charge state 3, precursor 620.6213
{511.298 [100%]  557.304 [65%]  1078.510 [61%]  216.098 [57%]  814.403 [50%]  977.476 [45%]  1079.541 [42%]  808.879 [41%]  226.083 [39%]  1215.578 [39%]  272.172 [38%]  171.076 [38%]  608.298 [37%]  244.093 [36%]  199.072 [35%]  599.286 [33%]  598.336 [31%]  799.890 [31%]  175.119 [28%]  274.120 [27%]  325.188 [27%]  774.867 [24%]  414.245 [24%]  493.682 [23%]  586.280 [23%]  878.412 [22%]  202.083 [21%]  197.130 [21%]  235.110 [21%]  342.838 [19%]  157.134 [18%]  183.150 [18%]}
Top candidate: NESNSLHTYSESPAAPR, high
Molecular formula: C77H118N24O30
Theoretical neutral mass: 1858.8446 Da
Bonds covered: 10 of 16
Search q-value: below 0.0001
Neutral mass: 1858.842 Da
Stretches of unproven order: N1-E2, S3-L6, S10-E11
Peak identities: y1 175.119 | y2 272.172 | y4 414.245 | y5 511.298 | y6 598.336 | y8 814.403 | y9 977.476 | y10 1078.510 | y11 1215.578 | y11++ 608.298 | y15++ 808.879 | b2 244.093 | y11-H2O++ 599.286 | y15-H2O++ 799.890 | b2-H2O 226.083 | a2 216.098 | int(SN) 202.083

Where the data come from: The origin of the sample is Mus musculus. Protease: trypsin. Peptides were fragmented with HCD and the spectra were recorded on Orbitrap Exploris 480.